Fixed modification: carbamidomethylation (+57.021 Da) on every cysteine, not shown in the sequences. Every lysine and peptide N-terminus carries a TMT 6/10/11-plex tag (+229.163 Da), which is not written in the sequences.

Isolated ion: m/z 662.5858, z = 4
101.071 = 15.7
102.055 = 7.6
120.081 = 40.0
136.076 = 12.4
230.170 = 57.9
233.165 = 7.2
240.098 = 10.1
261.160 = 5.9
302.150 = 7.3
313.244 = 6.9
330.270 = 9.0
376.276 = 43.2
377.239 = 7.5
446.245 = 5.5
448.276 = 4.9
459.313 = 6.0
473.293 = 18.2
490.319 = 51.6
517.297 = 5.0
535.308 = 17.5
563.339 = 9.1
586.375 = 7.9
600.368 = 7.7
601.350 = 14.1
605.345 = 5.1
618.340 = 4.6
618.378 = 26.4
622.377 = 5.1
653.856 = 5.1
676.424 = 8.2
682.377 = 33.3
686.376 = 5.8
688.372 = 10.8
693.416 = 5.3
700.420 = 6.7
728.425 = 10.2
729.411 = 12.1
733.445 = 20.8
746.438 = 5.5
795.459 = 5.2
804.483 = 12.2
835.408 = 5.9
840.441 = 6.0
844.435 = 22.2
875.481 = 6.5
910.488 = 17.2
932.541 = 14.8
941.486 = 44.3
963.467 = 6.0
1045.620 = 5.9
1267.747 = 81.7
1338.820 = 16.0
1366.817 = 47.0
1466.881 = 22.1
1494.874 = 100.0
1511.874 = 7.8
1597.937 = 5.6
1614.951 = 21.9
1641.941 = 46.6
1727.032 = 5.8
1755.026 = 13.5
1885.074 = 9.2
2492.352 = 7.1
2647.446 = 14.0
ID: TDLEM[Oxidation]QIESLNEELAYM[Oxidation]K (0.90)
PTMs: oxidation on M5 and oxidation on M17
Calculated mass: 2646.3174 Da
Precursor error: -1.3 ppm
Explained intensity: 17%
Backbone bonds with an ion: 6 of 17
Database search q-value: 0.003
Measured neutral mass: 2646.314 Da
Residues whose order the peaks leave open: T1-D2, L3-E4, I7-A15, Y16-M17
Peaks accounted for: [(376.28, "y1+"), (686.38, "y3+"), (446.25, "b2+"), (688.37, "b4+"), (835.41, "b5+"), (963.47, "b6+"), (459.31, "y2-CH4SO+"), (622.38, "y3-CH4SO+"), (693.42, "y4-CH4SO+"), (101.07, "imm(Q)"), (102.06, "imm(E)"), (136.08, "imm(Y)"), (230.17, "whole tag")]

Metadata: Sample organism: Homo sapiens. The sample: material: esophageal biopsy; multiplexed: Barrett's esophagus, paired adjacent normal and non-Barrett's control biopsies. Protease for the digest: trypsin. Instrument of acquisition: Q Exactive HF-X. Where isotope peaks gave a fragment's charge, it was converted to its singly charged m/z.